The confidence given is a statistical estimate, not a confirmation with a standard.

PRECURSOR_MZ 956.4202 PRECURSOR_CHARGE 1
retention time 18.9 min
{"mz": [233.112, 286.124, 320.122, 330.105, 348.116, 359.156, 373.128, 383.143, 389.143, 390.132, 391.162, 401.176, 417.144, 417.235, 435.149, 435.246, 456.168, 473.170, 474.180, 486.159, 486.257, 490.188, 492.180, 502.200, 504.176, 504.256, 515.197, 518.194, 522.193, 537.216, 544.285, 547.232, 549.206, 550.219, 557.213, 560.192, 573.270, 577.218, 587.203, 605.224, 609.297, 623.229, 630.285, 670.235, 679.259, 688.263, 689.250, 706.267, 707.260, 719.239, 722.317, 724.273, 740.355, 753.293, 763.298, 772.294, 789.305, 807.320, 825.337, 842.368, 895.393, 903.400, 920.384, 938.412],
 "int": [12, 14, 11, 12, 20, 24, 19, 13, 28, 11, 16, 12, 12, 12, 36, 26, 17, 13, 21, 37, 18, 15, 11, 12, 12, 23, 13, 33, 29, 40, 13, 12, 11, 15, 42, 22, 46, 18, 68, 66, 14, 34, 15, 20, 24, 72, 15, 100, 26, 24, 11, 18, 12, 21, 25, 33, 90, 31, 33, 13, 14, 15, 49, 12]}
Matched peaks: 435.246 y4, 609.297 y6, 740.355 y7, 348.116 b3, 435.149 b4, 522.193 b5, 623.229 b6, 724.273 b7, 825.337 b8, 417.235 y4-H2O, 504.256 y5-H2O, 722.317 y7-H2O, 417.144 b4-H2O, 504.176 b5-H2O, 605.224 b6-H2O, 706.267 b7-H2O, 807.320 b8-H2O, 320.122 a3, 938.412 precursor-H2O, 707.260 b7-H2O iso1
First choice: DTMSSTTTL
Probability: 99%
Mods: none
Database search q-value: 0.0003
Source protein: Charged multivesicular body protein 1b (CHMP1B, Q7LBR1)
Position in protein: 134-142
Species: Homo sapiens

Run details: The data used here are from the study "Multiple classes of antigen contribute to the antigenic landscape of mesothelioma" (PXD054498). The sample was obtained from Homo sapiens. Experimental condition: material: pleural effusion cells; clinical group: epithelioid malignant pleural mesothelioma; extract: HLA class I peptides (W6/32 immunoprecipitation). The spectra come from peptides that were not subjected to protease digestion. Spectra from Bruker Daltonics timsTOF series.